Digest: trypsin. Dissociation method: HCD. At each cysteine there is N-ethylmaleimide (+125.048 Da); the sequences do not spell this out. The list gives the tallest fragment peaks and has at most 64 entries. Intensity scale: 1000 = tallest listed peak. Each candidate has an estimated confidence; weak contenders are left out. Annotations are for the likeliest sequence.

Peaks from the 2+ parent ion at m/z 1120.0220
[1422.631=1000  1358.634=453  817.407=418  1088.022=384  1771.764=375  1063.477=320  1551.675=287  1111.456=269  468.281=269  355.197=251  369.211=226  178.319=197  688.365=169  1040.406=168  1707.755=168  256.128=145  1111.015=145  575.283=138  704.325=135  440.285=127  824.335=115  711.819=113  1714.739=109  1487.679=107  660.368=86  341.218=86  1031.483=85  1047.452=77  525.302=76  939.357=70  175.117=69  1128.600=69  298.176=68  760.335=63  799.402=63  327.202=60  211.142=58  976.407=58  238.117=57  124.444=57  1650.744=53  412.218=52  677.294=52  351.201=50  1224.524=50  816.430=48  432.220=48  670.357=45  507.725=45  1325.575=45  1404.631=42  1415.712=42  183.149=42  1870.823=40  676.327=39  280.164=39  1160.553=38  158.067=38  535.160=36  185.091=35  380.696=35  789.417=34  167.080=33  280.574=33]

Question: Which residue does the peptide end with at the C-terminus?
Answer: Arginine, written R.

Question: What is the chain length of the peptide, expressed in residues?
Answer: The peptide has 21 residues.

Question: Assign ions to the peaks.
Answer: 167.080 (internal-PS-H2O); 175.117 (y1+); 183.149 (a2+); 185.091 (internal-PS); 211.142 (b2+); 238.117 (internal-PSA-H2O); 256.128 (internal-PSA); 280.164 (b3-H2O+); 298.176 (b3+); 341.218 (a4+); 351.201 (b4-H2O+); 355.197 (internal-PSAV); 369.211 (b4+); 412.218 (internal-PSAVG); 432.220 (y3+); 440.285 (a5+); 468.281 (b5+); 525.302 (b6+); 575.283 (internal-PSAVGY); 660.368 (a7+); 670.357 (b7-H2O+); 677.294 (y6+); 688.365 (b7+); 711.819 (y13++); 760.335 (y7-CH4SO+); 789.417 (a8+); 799.402 (b8-H2O+); 817.407 (b8+); 824.335 (y7+); 939.357 (y8+); 976.407 (y9-CH4SO+); 1031.483 (y20-CH4SO++); 1040.406 (y9+); 1047.452 (y10-CH4SO+); 1063.477 (y20++); 1088.022 (precursor-CH4SO++); 1111.015 (precursor-H2O++); 1111.456 (y10+); 1128.600 (b11+); 1224.524 (y11+); 1325.575 (y12+); 1358.634 (y13-CH4SO+); 1404.631 (y13-H2O+); 1415.712 (b14+); 1422.631 (y13+); 1487.679 (y14-CH4SO+); 1551.675 (y14+); 1650.744 (y15-CH4SO+); 1707.755 (y16-CH4SO+); 1714.739 (y15+); 1771.764 (y16+); 1870.823 (y17+)

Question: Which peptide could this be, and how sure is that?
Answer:
- IPSAVGYQ[Deamidated]PTLATDM[Oxidation]GGMQER - fairly high, 95%

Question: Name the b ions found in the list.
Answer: b2, b3, b4, b5, b6, b7, b8, b11 and b14.

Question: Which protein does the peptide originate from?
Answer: ATP synthase subunit beta (RHTO0S_15e02234g, A0A061BL56, Rhodotorula toruloides), residues 333 to 353 (other genes whose proteins hold it: 2).

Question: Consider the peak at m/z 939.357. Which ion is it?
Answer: The ion y8+ accounts for m/z 939.357: the last 8 residues (DMGGMQER), charge 1+.

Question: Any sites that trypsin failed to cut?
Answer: No, none.